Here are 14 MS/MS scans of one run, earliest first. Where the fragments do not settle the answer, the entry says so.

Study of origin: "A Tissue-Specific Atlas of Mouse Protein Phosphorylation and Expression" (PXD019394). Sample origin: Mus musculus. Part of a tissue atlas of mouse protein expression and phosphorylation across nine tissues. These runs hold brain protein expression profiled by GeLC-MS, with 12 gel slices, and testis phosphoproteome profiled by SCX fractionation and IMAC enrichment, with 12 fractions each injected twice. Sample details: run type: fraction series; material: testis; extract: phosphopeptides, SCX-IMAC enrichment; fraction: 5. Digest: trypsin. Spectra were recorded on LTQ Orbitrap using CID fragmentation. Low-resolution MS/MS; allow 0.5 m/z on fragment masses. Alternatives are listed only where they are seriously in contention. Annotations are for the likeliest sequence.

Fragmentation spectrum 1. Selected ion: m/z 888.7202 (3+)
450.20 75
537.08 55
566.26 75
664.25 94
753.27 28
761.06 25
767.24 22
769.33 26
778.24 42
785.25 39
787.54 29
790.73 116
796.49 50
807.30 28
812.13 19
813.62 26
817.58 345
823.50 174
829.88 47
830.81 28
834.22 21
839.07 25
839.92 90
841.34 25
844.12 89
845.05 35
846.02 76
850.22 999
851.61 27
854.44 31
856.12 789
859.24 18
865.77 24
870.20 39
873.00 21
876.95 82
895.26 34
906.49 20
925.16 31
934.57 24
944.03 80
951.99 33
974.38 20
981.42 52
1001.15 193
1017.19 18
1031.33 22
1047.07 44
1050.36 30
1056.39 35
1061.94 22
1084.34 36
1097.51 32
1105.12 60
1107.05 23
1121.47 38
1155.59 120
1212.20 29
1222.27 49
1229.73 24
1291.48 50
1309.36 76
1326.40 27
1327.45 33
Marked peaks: {"y5": 664.25, "y6 +N": 778.24, "y8 +PV": 974.38, "y9 +G": 1031.33, "y11 +S[Phospho]Q": 1326.40, "y14²⁺ +PRK": 854.44, "y16²⁺ +SS[Phospho]": 981.42, "y18²⁺ +SC[Carbamidomethyl]": 1105.12, "y19²⁺ +T": 1155.59, "y20²⁺ +L": 1212.20, "b13²⁺": 753.27, "b14²⁺ +Q": 817.58, "b17²⁺ +GPV": 944.03, "b18²⁺ +N": 1001.15, "y5-H3PO4": 566.26, "b18-H3PO4²⁺": 951.99, "p-H3PO4³⁺": 856.12}
Best candidate: AGLLTSC[Carbamidomethyl]SS[Phospho]PRKS[Phospho]QGPVNPS[Phospho]PQR
ID confidence: 60%
Next best: AGLLTSC[Carbamidomethyl]S[Phospho]SPRKS[Phospho]QGPVNPS[Phospho]PQR - 20%; AGLLTSC[Carbamidomethyl]S[Phospho]S[Phospho]PRKSQGPVNPS[Phospho]PQR - 10%; AGLLTS[Phospho]C[Carbamidomethyl]SSPRKS[Phospho]QGPVNPS[Phospho]PQR - 5%

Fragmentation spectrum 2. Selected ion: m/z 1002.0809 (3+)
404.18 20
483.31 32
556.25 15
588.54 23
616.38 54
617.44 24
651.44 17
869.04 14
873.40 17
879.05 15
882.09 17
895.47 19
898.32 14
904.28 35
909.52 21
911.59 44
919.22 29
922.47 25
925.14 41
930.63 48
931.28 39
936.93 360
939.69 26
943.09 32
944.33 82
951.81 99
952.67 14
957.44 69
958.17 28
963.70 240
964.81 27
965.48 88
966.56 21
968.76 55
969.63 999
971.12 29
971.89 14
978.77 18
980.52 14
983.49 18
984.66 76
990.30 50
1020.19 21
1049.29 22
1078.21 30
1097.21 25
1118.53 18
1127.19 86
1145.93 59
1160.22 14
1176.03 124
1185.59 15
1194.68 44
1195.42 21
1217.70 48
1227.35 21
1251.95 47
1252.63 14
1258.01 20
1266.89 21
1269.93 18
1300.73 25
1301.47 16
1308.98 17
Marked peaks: {"y4": 404.18, "y6 +PD": 616.38, "y9 +PHD": 965.48, "y9²⁺": 483.31, "y20²⁺": 1176.03, "y24³⁺": 944.33, "b16²⁺": 963.70, "y20-H3PO4²⁺": 1127.19, "y21-H3PO4²⁺": 1217.70, "b20-H3PO4²⁺": 1145.93, "b21-H3PO4²⁺": 1194.68, "b22-H3PO4²⁺": 1251.95, "p-H3PO4³⁺": 969.63, "y6 isotope": 617.44, "y9 isotope": 966.56}
Best candidate: SSGLQT[Phospho]PEC[Carbamidomethyl]LS[Phospho]REGS[Phospho]PIPHDPDLGSK
ID confidence: 35%
Next best: S[Phospho]SGLQT[Phospho]PEC[Carbamidomethyl]LSREGS[Phospho]PIPHDPDLGSK - 10%; S[Phospho]S[Phospho]GLQTPEC[Carbamidomethyl]LSREGS[Phospho]PIPHDPDLGSK - 10%; S[Phospho]SGLQTPEC[Carbamidomethyl]LS[Phospho]REGS[Phospho]PIPHDPDLGSK - 10%

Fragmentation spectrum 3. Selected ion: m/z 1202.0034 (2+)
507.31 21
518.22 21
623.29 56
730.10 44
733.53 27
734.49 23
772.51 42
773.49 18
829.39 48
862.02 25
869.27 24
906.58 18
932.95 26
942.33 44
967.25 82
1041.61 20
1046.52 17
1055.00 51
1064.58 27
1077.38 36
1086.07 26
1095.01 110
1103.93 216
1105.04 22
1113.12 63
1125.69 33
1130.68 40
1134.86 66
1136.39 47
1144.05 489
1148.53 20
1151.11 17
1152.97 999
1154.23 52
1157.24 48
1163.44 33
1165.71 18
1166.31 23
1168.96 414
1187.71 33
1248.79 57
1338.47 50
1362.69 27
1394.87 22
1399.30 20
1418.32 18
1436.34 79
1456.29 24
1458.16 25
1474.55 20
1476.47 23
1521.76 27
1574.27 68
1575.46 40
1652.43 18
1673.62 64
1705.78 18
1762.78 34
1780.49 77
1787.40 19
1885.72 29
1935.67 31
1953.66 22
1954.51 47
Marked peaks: {"y5": 623.29, "y8 +SEQ": 967.25, "y14": 1673.62, "y16 +PD": 1885.72, "b4": 518.22, "b6 +PD": 730.10, "b7 +V": 829.39, "b8 +I": 942.33, "b12": 1436.34, "b14 +SE": 1652.43, "b15 +Q": 1780.49, "y8-H3PO4": 869.27, "y10-H3PO4": 1151.11, "y13-H3PO4": 1476.47, "y17-H3PO4": 1954.51, "b10-H2O": 1136.39, "b12-H3PO4": 1338.47, "b15-H2O": 1762.78, "p-H3PO4²⁺": 1152.97}
Best candidate: RPPS[Phospho]PDVIVLS[Phospho]DSEQPSS[Phospho]PR
ID confidence: 75%
Next best: RPPS[Phospho]PDVIVLS[Phospho]DSEQPS[Phospho]SPR - 15%

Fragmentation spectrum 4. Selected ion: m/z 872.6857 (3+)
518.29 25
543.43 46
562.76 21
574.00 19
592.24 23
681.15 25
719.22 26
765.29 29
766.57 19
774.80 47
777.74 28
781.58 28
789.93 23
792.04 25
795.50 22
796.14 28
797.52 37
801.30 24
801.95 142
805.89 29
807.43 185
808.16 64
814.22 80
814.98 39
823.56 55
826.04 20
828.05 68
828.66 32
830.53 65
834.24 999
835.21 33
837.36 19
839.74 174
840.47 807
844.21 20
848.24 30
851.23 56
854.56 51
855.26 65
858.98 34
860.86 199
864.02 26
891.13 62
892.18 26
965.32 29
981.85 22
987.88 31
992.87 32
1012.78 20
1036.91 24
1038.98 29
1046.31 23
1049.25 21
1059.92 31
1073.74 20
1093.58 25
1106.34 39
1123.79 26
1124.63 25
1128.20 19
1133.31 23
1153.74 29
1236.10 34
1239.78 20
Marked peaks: {"b5": 592.24, "y16-H3PO4²⁺": 814.22, "y22-H2O³⁺": 801.95, "b17-H3PO4²⁺": 828.05, "p-H3PO4³⁺": 840.47}
Best candidate: HGS[Phospho]MVSLVSGAS[Phospho]GYSATSTSS[Phospho]FKK
ID confidence: 15%
Next best: HGS[Phospho]MVSLVSGAS[Phospho]GYSATSTS[Phospho]SFKK - 15%; HGS[Phospho]MVSLVS[Phospho]GASGYSATSTS[Phospho]SFKK - 10%; HGS[Phospho]MVSLVSGAS[Phospho]GYSATS[Phospho]TSSFKK - 10%

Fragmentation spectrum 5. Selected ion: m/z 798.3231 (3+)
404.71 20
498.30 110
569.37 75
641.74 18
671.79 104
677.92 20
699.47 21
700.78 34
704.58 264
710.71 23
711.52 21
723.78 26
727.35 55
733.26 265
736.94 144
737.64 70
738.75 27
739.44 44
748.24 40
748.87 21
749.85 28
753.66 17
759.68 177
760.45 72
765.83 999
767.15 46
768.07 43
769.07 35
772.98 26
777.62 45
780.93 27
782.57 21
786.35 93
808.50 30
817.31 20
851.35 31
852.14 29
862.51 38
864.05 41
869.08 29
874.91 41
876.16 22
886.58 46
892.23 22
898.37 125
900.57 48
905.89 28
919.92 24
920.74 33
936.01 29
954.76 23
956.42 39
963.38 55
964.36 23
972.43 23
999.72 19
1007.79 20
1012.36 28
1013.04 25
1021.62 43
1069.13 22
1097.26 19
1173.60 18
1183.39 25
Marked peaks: {"y15²⁺": 900.57, "y17²⁺ +EI": 1021.62, "b13²⁺": 748.87, "y18-H2O³⁺": 704.58, "a6": 733.26, "p-H3PO4³⁺": 765.83}
Best candidate: S[Phospho]PSEIS[Phospho]VHVGIDDTSRNS[Phospho]PR
ID confidence: 45%
Next best: S[Phospho]PSEISVHVGIDDTS[Phospho]RNS[Phospho]PR - 10%; S[Phospho]PSEIS[Phospho]VHVGIDDTS[Phospho]RNSPR - 5%; SPS[Phospho]EIS[Phospho]VHVGIDDTSRNS[Phospho]PR - 5%

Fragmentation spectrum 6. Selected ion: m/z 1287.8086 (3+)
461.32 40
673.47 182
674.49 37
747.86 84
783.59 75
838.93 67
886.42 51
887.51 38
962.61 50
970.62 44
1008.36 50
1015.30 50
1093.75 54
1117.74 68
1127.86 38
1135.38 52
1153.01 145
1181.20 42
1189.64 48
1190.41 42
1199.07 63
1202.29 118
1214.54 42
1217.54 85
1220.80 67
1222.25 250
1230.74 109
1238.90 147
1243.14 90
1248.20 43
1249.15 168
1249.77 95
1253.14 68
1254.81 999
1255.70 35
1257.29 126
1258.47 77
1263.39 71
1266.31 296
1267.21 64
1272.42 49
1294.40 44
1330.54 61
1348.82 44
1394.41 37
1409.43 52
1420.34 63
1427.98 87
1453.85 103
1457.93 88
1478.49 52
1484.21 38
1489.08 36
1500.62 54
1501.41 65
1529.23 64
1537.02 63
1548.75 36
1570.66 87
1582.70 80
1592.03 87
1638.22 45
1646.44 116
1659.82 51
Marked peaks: {"y4": 461.32, "y6 +PD": 673.47, "y13²⁺": 747.86, "y14²⁺ +A": 783.59, "y21²⁺": 1202.29, "y22²⁺ +Q": 1266.31, "y27²⁺": 1592.03, "y31³⁺": 1249.77, "b10": 1330.54, "y14-NH3": 1548.75, "y20-H3PO4²⁺": 1117.74, "y21-H3PO4²⁺": 1153.01, "b24-H2O²⁺": 1478.49, "b25-H3PO4²⁺": 1489.08, "y22-H2O²⁺ or y22-NH3²⁺": 1257.29, "p-H3PO4³⁺": 1254.81, "y6 isotope": 674.49}
Best candidate: NSYWQC[Carbamidomethyl]SEC[Carbamidomethyl]DQAGS[Phospho]S[Phospho]DMEAEMAM[Oxidation]ETLPDGTKR at M+1
ID confidence: 40%
Next best: NSYWQC[Carbamidomethyl]SEC[Carbamidomethyl]DQAGS[Phospho]S[Phospho]DMEAEM[Oxidation]AMETLPDGTKR at M+1 - 25%; NS[Phospho]YWQC[Carbamidomethyl]SEC[Carbamidomethyl]DQAGSS[Phospho]DMEAEM[Oxidation]AMETLPDGTKR at M+1 - 5%

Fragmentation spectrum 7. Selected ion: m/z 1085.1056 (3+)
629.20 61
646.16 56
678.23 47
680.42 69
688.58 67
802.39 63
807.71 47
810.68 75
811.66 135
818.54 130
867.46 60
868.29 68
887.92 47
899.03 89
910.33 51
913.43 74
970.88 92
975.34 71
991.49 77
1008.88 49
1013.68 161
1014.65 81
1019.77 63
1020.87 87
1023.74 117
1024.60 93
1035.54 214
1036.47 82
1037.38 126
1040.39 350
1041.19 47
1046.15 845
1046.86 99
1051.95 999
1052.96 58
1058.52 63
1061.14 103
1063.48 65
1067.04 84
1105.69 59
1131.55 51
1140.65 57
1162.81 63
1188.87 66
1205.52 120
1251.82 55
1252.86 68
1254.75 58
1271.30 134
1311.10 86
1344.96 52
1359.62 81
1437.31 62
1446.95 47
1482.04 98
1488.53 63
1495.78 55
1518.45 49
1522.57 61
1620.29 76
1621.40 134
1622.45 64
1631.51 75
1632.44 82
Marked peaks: {"y14²⁺": 867.46, "y17²⁺ +PTD": 1023.74, "b10": 1205.52, "b22²⁺": 1254.75, "b26³⁺": 1035.54, "y5-H3PO4": 646.16, "y13-H3PO4": 1522.57, "y14-H3PO4²⁺": 818.54, "y18-H3PO4²⁺": 1058.52, "b25-H3PO4²⁺": 1446.95, "p-H3PO4³⁺": 1051.95}
Best candidate: YKDSTSLDQS[Phospho]PTDIPVHEDDALS[Phospho]EWNE at M+2
ID confidence: 45%
Next best: YKDS[Phospho]TSLDQSPTDIPVHEDDALS[Phospho]EWNE at M+2 - 15%; YKDSTS[Phospho]LDQSPTDIPVHEDDALS[Phospho]EWNE at M+2 - 10%; Y[Phospho]KDSTSLDQSPTDIPVHEDDALS[Phospho]EWNE at M+2 - 5%

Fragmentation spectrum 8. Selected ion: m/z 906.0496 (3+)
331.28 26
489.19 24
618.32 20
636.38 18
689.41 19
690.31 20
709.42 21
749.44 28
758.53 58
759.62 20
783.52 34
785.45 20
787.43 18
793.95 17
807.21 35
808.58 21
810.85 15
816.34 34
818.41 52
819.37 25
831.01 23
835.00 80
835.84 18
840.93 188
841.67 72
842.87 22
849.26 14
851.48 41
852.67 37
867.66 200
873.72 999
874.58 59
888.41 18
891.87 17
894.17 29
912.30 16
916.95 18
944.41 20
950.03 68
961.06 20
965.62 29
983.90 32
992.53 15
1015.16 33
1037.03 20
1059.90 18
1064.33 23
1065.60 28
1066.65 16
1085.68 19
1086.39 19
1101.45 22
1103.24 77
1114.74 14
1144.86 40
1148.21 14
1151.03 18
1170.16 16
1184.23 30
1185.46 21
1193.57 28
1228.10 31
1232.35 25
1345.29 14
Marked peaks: {"y3 +SPK": 331.28, "y5 +AS": 489.19, "y8 +EAE": 818.41, "y18²⁺": 961.06, "b8": 867.66, "b17²⁺": 950.03, "b22²⁺": 1193.57, "b14-H3PO4²⁺": 758.53, "b16-H3PO4²⁺": 851.48, "b18-H3PO4²⁺": 965.62, "b20-H3PO4²⁺": 1065.60, "b21-H3PO4²⁺": 1101.45, "b22-H3PO4²⁺": 1144.86, "b23-H2O²⁺": 1228.10, "p-H3PO4³⁺": 873.72, "y8 isotope": 819.37}
Best candidate: GDLKSS[Phospho]KAS[Phospho]LGS[Phospho]LEGEVEAEASSPK
ID confidence: 30%
Next best: GDLKS[Phospho]SKAS[Phospho]LGS[Phospho]LEGEVEAEASSPK - 30%; GDLKS[Phospho]S[Phospho]KASLGS[Phospho]LEGEVEAEASSPK - 25%; GDLKS[Phospho]S[Phospho]KAS[Phospho]LGSLEGEVEAEASSPK - 5%

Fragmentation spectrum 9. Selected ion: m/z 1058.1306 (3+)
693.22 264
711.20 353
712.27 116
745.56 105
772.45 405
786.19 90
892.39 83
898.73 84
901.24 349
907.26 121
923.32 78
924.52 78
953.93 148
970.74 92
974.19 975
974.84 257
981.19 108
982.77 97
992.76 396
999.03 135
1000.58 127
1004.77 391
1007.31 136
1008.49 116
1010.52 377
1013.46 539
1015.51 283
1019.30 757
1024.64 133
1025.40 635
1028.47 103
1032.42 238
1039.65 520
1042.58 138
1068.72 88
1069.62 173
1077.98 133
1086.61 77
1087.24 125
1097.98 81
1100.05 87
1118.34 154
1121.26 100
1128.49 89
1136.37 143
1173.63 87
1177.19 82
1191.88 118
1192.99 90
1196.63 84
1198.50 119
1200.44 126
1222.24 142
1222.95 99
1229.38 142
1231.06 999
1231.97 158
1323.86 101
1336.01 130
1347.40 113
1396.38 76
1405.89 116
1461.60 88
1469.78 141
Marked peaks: {"y7": 772.45, "y8 +E": 901.24, "y9 +V": 1000.58, "y10 +Q": 1128.49, "y11 +T": 1229.38, "y16²⁺": 907.26, "y21²⁺": 1231.06, "y22²⁺ +W": 1323.86, "b6": 711.20, "b8 +PD": 923.32, "b20²⁺": 1200.44, "b25²⁺": 1469.78, "b6-H2O": 693.22, "b9-NH3": 1007.31, "b17-H2O²⁺": 1013.46, "b24-H2O²⁺": 1396.38, "p-H3PO4³⁺": 1025.40, "b6 isotope": 712.27}
Best candidate: GHTQTWPDTS[Phospho]S[Phospho]PEVMQTQVESPLLQSK at M+1
ID confidence: 60%
Next best: GHTQTWPDTSS[Phospho]PEVMQT[Phospho]QVESPLLQSK at M+1 - 20%; GHTQTWPDT[Phospho]SS[Phospho]PEVMQTQVESPLLQSK at M+1 - 5%; GHTQTWPDTS[Phospho]SPEVMQT[Phospho]QVESPLLQSK at M+1 - 5%

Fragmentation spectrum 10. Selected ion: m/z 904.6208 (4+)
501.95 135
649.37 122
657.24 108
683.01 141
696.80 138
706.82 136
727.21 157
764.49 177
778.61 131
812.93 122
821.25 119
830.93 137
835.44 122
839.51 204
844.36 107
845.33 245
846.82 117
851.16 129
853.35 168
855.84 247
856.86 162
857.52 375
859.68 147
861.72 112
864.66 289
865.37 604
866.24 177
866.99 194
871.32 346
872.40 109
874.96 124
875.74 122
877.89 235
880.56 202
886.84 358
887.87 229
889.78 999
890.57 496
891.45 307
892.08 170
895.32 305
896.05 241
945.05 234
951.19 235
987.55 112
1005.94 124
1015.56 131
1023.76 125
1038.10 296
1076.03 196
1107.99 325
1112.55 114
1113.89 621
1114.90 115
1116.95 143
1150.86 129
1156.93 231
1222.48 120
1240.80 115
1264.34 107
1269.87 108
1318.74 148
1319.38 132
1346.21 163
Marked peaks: {"y6": 764.49, "y7 +T": 865.37, "b12²⁺": 649.37, "b19²⁺": 1116.95, "b6-H2O": 657.24, "b8-NH3": 844.36, "b11-H2O": 1222.48, "b19-H2O²⁺": 1107.99, "y7 isotope": 866.24}
Best candidate: EQTGQMADHLEGLS[Phospho]S[Phospho]DDEETSTDITNFNLEK at M+1
ID confidence: 30%
Next best: EQTGQMADHLEGLS[Phospho]SDDEETS[Phospho]TDITNFNLEK at M+1 - 10%; EQTGQMADHLEGLSS[Phospho]DDEETS[Phospho]TDITNFNLEK at M+1 - 10%; EQTGQMADHLEGLS[Phospho]SDDEETST[Phospho]DITNFNLEK at M+1 - 5%

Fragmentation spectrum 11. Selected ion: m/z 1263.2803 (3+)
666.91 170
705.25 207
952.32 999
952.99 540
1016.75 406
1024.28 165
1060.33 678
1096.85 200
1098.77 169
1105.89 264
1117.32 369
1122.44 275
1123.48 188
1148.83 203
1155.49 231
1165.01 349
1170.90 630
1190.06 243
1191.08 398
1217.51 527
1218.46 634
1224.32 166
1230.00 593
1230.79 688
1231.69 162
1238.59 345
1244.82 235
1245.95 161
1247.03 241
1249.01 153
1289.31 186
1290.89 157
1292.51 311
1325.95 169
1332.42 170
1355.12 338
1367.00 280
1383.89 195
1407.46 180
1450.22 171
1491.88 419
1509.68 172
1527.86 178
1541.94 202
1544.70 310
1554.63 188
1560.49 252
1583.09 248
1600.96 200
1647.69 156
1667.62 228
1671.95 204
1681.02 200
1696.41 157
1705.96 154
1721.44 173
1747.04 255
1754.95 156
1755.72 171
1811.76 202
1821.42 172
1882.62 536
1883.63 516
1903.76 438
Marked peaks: {"y6": 705.25, "y9 +QQV": 1060.33, "y10 +G": 1117.32, "y11 +T": 1218.46, "y12 +A": 1289.31, "y18": 1903.76, "y18²⁺": 952.32, "y19²⁺ +Q": 1016.75, "y25²⁺": 1332.42, "y29²⁺": 1560.49, "b6": 666.91, "b12": 1292.51, "b13 +D": 1407.46, "b14 +F": 1554.63, "b15 +L": 1667.62, "b17 +SQ": 1882.62, "b23²⁺": 1249.01, "b10-H3PO4": 1024.28, "b21-H3PO4²⁺": 1098.77, "b25-H2O²⁺": 1325.95, "b32-H2O²⁺": 1696.41, "b10 or y31³⁺": 1122.44, "p-H3PO4³⁺": 1230.00, "b17 isotope": 1883.63}
Best candidate: VGS[Phospho]PMDEKVVGLDFLSQPSVETTATGQQVTNLETK at M+2
ID confidence: 90%
Next best: none found
Elemental formula: C159H262N41O61PS
Explained intensity: 44%

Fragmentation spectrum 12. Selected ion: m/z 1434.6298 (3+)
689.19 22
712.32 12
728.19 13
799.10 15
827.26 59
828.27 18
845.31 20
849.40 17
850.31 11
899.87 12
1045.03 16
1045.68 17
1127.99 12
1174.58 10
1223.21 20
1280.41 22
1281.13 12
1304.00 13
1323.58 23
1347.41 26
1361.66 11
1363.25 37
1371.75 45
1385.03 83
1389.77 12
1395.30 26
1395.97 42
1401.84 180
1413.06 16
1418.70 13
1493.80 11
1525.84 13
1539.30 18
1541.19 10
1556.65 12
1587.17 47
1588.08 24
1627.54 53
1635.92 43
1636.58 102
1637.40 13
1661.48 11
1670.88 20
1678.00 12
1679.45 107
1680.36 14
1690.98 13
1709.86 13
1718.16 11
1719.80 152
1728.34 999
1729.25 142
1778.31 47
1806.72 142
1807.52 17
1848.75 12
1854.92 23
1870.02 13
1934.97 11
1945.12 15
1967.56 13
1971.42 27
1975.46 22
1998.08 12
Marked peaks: {"y28²⁺": 1636.58, "y30²⁺ +PS": 1728.34, "y32²⁺ +GV": 1806.72, "y36³⁺": 1347.41, "y37³⁺ +I": 1385.03, "b6": 689.19, "b8 +GV": 845.31, "y28-H3PO4²⁺": 1587.17, "y29-H2O²⁺": 1670.88, "y33-H2O²⁺": 1854.92, "y30-H3PO4²⁺ or y29²⁺": 1679.45}
Best candidate: FIVTLDGVPSPPGYMS[Phospho]DQEEEMC[Carbamidomethyl]FEGMKPVNQTSASNK at M+2
ID confidence: 55%
Next best: FIVTLDGVPS[Phospho]PPGYMSDQEEEMC[Carbamidomethyl]FEGMKPVNQTSASNK at M+2 - 20%

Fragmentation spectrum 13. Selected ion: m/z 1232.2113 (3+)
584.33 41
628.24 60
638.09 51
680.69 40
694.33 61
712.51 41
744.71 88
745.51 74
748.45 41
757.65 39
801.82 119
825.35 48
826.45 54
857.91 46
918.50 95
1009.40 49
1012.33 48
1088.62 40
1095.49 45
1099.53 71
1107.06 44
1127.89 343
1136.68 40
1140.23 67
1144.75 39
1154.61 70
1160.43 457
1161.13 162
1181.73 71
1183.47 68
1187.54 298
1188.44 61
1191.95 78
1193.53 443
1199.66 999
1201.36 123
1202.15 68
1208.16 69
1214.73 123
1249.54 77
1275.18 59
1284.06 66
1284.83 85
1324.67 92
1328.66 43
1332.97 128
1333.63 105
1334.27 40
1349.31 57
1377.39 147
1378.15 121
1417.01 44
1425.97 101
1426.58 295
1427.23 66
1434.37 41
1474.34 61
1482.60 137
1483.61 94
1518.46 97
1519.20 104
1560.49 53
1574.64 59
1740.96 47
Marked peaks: {"y6": 748.45, "y8 +GL": 918.50, "y10 +GL": 1088.62, "y13²⁺ +LGE": 694.33, "y21²⁺": 1136.68, "y22²⁺ +E": 1201.36, "y23²⁺ +P": 1249.54, "y24²⁺ +S[Phospho]": 1332.97, "y26²⁺ +GE": 1426.58, "y28²⁺ +AL": 1518.46, "y32³⁺": 1160.43, "b30²⁺": 1574.64, "y24-H3PO4²⁺": 1284.06, "y26-H3PO4²⁺": 1377.39, "b8-H2O": 825.35, "b8-NH3": 826.45, "y31³⁺ or y32-H3PO4³⁺": 1127.89, "b13-H3PO4 or y24-NH3²⁺": 1324.67, "y27²⁺ or b29-H3PO4²⁺": 1482.60, "p-H3PO4³⁺": 1199.66}
Best candidate: NTPSMQALGES[Phospho]PESS[Phospho]SSELLTLGEGLGLDSNREK at M+1
ID confidence: 30%
Next best: NTPSMQALGES[Phospho]PES[Phospho]SSSELLTLGEGLGLDSNREK at M+1 - 25%; NTPSMQALGES[Phospho]PESSS[Phospho]SELLTLGEGLGLDSNREK at M+1 - 10%; NTPSMQALGES[Phospho]PESSSS[Phospho]ELLTLGEGLGLDSNREK at M+1 - 10%

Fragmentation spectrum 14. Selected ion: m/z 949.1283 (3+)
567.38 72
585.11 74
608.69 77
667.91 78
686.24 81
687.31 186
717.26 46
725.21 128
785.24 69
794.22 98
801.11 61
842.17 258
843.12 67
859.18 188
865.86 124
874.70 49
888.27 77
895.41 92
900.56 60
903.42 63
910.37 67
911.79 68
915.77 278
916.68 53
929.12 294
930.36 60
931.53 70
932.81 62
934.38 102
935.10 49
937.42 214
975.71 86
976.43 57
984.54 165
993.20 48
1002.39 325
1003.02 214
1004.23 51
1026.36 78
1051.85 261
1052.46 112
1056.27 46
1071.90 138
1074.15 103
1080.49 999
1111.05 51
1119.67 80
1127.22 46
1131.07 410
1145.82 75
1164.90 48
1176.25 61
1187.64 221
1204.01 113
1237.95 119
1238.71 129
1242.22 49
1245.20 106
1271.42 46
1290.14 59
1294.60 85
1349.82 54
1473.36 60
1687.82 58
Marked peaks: {"y10": 1245.20, "y13²⁺ +DVK": 794.22, "y14²⁺ +E": 859.18, "y17²⁺ +SSL": 1002.39, "y18²⁺ +V": 1051.85, "y19²⁺ +G": 1080.49, "y21²⁺ +LT": 1187.64, "y22²⁺ +T": 1237.95, "y23²⁺ +L": 1294.60, "b6": 686.24, "b8 +GV": 842.17, "b9 +S": 929.12, "b16": 1687.82, "b24²⁺": 1349.82, "y13-H2O²⁺": 785.24, "y17-H2O²⁺": 993.20, "b7-H2O": 725.21, "b13²⁺ or y11²⁺": 687.31, "y19-NH3²⁺ or y19-H2O²⁺": 1071.90, "b21²⁺ or y20²⁺": 1131.07, "b8 isotope": 843.12}
Best candidate: [Carbamyl]-TILTLTGVSSLEDVKSNQESDC[Carbamidomethyl]MFK
ID confidence: 85%
Next best: none found
Elemental formula: C119H197N31O45S2
Explained intensity: 54%